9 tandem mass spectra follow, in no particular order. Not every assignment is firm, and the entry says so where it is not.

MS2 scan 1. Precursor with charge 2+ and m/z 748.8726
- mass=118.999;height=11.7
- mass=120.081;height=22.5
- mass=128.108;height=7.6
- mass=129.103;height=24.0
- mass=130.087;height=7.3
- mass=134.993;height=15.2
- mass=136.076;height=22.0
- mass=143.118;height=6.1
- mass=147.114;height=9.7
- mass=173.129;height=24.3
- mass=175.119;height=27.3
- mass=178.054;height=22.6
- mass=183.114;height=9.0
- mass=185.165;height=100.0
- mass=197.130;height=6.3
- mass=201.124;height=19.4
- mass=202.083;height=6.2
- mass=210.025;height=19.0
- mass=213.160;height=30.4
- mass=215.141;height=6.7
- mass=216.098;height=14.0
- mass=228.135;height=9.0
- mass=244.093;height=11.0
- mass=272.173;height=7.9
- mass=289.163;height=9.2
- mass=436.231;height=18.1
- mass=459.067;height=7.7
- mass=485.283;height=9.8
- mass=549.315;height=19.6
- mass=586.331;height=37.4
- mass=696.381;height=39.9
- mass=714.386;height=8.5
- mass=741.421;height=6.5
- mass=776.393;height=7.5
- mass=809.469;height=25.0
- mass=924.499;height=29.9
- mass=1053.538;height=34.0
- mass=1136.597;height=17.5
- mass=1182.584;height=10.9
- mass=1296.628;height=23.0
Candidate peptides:
1) VTNEEDLFLFNR, probability 99%
Fragment matches:
175.119,y1 +R
289.163,y2 +N
436.231,y3 +F
549.315,y4 +L
696.381,y5 +F
809.469,y6 +L
924.499,y7 +D
1053.538,y8 +E
1182.584,y9 +E
1296.628,y10 +N
201.124,b2 +VT
183.114,b2-H2O
173.129,a2
216.098,internal TN
244.093,internal NE
120.081,immonium F

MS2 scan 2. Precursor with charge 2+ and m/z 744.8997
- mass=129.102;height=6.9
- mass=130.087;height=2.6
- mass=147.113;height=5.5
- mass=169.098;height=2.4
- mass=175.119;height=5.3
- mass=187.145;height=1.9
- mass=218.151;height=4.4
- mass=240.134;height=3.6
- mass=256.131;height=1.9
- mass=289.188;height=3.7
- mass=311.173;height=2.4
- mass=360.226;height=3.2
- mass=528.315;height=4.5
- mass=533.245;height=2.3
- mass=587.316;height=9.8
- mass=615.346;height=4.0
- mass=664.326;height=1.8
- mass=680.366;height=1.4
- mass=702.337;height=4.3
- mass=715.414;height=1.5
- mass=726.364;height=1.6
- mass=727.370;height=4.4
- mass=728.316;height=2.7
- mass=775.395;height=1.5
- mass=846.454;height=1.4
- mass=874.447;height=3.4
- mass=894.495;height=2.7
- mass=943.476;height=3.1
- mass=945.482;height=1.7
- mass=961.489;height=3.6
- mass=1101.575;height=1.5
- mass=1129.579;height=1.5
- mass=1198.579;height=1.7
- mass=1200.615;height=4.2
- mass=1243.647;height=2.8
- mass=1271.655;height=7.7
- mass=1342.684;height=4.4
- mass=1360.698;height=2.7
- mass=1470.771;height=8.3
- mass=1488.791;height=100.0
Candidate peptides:
1) FNRDNKVSPAAAAK, probability 99%
Fragment matches:
147.113,y1 +K
218.151,y2 +A
289.188,y3 +A
360.226,y4 +A
528.315,y6 +PA
615.346,y7 +S
533.245,b4
775.395,b6 +NK
874.447,b7 +V
961.489,b8 +S
1129.579,b10 +PA
1200.615,b11 +A
1271.655,b12 +A
1342.684,b13 +A
129.102,y1-H2O
130.087,y1-NH3
943.476,b8-H2O
1488.791,precursor
240.134,internal PAA
256.131,internal SPA
311.173,internal PAAA

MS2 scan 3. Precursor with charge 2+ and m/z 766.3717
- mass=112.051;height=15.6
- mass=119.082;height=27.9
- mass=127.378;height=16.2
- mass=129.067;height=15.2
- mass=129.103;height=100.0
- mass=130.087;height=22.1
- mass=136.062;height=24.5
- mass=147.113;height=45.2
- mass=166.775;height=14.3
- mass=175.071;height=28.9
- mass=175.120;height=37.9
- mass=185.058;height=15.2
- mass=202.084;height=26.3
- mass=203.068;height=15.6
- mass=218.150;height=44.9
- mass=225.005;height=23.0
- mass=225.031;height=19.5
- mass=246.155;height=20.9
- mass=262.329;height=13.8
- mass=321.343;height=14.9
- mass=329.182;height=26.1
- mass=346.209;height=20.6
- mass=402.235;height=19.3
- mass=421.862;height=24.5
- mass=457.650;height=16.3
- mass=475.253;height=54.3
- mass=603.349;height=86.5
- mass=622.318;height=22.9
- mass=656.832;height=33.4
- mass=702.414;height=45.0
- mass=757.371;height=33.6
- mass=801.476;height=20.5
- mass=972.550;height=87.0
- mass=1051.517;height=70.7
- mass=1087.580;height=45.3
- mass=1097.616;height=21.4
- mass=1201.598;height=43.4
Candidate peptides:
1) DSQNDGNVVKEQAK, probability 99%
Fragment matches:
147.113,y1 +K
218.150,y2 +A
346.209,y3 +Q
475.253,y4 +E
603.349,y5 +K
702.414,y6 +V
801.476,y7 +V
972.550,y9 +GN
1087.580,y10 +D
203.068,b2 +DS
129.103,y1-H2O
130.087,y1-NH3
329.182,y3-NH3
656.832,y12-NH3++
185.058,b2-H2O
175.071,a2
757.371,precursor-H2O++

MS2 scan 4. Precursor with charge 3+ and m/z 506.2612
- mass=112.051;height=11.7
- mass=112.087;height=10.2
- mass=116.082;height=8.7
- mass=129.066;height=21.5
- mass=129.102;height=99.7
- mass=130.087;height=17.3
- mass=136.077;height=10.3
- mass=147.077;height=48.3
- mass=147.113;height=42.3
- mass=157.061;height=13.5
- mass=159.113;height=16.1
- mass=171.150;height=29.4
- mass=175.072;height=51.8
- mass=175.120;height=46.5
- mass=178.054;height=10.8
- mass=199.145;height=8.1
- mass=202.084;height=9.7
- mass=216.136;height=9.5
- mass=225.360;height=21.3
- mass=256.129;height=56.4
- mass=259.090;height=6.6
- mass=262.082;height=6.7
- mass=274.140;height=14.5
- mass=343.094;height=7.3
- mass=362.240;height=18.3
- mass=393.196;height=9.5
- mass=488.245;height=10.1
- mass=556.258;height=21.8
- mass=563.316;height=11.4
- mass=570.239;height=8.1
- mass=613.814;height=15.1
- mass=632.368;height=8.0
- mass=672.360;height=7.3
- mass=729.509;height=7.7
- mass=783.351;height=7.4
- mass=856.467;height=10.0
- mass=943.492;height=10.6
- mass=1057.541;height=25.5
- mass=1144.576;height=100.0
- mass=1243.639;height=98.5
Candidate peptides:
1) SSVVSNSSHNGVSKK, probability 99%
Fragment matches:
147.113,y1 +K
362.240,y3 +SK
632.368,y6 +NGV
856.467,y8 +SH
943.492,y9 +S
1057.541,y10 +N
1144.576,y11 +S
1243.639,y12 +V
175.072,b2 +SS
274.140,b3 +V
129.102,y1-H2O
130.087,y1-NH3
613.814,y12-NH3++
157.061,b2-H2O
256.129,b3-H2O
147.077,a2
171.150,internal VV-CO
199.145,internal VV
202.084,internal SN
216.136,internal SK

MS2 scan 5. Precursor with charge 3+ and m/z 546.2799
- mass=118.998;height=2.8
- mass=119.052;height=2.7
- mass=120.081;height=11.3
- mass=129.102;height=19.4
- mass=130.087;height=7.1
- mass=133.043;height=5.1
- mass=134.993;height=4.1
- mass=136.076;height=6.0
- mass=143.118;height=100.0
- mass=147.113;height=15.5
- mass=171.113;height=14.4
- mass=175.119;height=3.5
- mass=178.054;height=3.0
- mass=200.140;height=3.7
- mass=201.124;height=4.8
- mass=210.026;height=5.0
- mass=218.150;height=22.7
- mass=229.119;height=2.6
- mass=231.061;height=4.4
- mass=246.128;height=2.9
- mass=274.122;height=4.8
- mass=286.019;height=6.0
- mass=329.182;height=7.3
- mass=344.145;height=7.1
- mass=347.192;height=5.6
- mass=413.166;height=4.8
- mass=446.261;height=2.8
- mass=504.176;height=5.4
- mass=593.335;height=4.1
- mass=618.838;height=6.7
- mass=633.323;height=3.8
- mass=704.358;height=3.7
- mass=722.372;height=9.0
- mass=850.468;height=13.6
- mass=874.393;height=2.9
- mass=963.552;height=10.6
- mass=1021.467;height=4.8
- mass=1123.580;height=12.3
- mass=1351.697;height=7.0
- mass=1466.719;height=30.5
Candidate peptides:
1) GIDDLC(+57.02)LKEFVEAK, probability 99%
Fragment matches:
147.113,y1 +K
218.150,y2 +A
347.192,y3 +E
446.261,y4 +V
593.335,y5 +F
722.372,y6 +E
850.468,y7 +K
963.552,y8 +L
1123.580,y9 +C(+57.02)
618.838,y10++ +L
1351.697,y11 +D
1466.719,y12 +D
171.113,b2 +GI
129.102,y1-H2O
130.087,y1-NH3
200.140,y2-H2O
201.124,y2-NH3
329.182,y3-H2O
704.358,y6-H2O
143.118,a2
229.119,internal ID
231.061,internal DD
246.128,internal LC(+57.02)-CO
274.122,internal LC(+57.02)
344.145,internal IDD
504.176,internal DDLC(+57.02)
120.081,immonium F
133.043,immonium C(cam)

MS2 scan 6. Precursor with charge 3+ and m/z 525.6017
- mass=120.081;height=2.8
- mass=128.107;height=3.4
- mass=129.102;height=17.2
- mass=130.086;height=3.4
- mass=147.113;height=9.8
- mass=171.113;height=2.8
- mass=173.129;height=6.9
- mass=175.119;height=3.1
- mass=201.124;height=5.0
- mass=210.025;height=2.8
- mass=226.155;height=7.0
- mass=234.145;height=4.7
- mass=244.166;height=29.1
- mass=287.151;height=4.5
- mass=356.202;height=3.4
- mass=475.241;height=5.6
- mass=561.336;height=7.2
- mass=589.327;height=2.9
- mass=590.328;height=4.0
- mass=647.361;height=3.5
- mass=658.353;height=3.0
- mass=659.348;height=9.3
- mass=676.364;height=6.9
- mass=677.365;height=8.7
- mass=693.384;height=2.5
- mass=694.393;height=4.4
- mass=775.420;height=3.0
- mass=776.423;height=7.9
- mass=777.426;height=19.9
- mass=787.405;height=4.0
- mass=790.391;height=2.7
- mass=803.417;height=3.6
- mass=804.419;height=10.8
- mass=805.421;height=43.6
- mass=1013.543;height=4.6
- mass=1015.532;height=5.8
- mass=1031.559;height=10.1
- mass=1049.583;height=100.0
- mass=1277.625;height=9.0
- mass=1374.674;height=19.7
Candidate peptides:
1) VTPTEEKEQEAVSK, probability 90%
Fragment matches:
147.113,y1 +K
234.145,y2 +S
790.391,y7
1277.625,y11
1374.674,y12 +P
201.124,b2 +VT
129.102,y1-H2O
130.086,y1-NH3
173.129,a2

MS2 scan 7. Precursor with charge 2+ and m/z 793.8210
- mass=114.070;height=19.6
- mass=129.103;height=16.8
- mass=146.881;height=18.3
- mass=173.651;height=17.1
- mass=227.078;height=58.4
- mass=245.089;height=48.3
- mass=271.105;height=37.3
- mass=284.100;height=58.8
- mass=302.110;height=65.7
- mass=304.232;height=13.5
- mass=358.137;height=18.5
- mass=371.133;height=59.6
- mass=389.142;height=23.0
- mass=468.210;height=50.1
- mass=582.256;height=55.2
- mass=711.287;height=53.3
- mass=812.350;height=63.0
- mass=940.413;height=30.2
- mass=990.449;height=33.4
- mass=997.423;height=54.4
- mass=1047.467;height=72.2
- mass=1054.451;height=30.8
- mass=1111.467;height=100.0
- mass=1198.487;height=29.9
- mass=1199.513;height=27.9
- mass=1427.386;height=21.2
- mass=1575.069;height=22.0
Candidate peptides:
1) EEAEMATEEC(+57.02)M(+15.99)LK, probability 55%
Fragment matches:
997.423,y8
129.103,y1-H2O
1111.467,y9-NH3

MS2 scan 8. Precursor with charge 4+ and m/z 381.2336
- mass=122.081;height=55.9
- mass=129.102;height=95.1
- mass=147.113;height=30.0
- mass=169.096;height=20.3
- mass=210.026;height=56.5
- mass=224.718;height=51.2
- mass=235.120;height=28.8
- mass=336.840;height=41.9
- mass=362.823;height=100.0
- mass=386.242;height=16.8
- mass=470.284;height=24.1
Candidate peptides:
1) KPASKAPAEKKPAAK, probability 60%
Fragment matches:
147.113,y1 +K
386.242,y4 +PAA
470.284,y9++
129.102,y1-H2O

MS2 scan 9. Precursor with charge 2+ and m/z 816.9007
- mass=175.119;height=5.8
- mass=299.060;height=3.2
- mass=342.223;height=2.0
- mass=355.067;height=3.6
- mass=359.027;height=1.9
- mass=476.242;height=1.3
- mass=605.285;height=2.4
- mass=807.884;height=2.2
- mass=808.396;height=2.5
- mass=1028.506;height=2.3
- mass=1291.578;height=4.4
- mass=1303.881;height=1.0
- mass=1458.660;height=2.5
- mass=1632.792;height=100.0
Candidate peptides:
1) GKRPSTTQGDEVSDR, probability 90%
Fragment matches:
175.119,y1 +R
476.242,y4 +VSD
605.285,y5 +E
1291.578,y12
342.223,b3 +GKR
1028.506,b10
1458.660,b14
807.884,precursor-H2O++
808.396,precursor-NH3++
1632.792,precursor

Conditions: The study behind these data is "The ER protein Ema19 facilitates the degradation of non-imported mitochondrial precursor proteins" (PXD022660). Species in the dataset: Chlamydomonas reinhardtii and Saccharomyces cerevisiae. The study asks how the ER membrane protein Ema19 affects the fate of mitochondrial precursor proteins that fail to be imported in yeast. The digesting enzyme was trypsin. The measurements were made on Q Exactive HF. Peaks come from MaxQuant's processed lists, in which most multiply charged fragments are given as 1+.